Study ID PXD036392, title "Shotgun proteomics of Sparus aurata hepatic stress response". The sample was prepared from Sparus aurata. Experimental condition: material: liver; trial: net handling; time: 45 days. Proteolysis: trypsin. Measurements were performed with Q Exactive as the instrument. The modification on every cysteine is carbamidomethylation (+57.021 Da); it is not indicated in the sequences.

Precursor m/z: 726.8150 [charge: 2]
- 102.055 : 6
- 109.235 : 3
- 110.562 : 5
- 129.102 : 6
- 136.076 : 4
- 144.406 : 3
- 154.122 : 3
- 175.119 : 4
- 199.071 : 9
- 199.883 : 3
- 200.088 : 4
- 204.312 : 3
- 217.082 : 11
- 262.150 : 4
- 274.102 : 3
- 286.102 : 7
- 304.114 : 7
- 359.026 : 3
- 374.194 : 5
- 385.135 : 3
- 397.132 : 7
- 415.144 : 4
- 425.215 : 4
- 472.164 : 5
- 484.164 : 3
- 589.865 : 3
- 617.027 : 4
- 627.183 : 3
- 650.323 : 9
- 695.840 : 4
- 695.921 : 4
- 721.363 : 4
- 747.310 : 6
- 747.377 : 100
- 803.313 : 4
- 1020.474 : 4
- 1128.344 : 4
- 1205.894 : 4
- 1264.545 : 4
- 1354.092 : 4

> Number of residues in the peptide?
13 amino acid residues.

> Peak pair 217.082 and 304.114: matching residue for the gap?
Delta = 87.032; match: serine (S) (residue mass 87.032).

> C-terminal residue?
R, arginine.

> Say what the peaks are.
102.055,a1
136.076,Y immonium
175.119,y1
199.071,b2-H2O
217.082,b2
262.150,y2
274.102,SAD internal
286.102,b3-H2O
304.114,b3
374.194,y6++
415.144,b4-H2O
425.215,y3
650.323,y5
747.377,y6
803.313,b8
1020.474,y9

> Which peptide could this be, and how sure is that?
ESSESADPPQYSR (99%)

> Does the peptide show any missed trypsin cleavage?
No missed sites.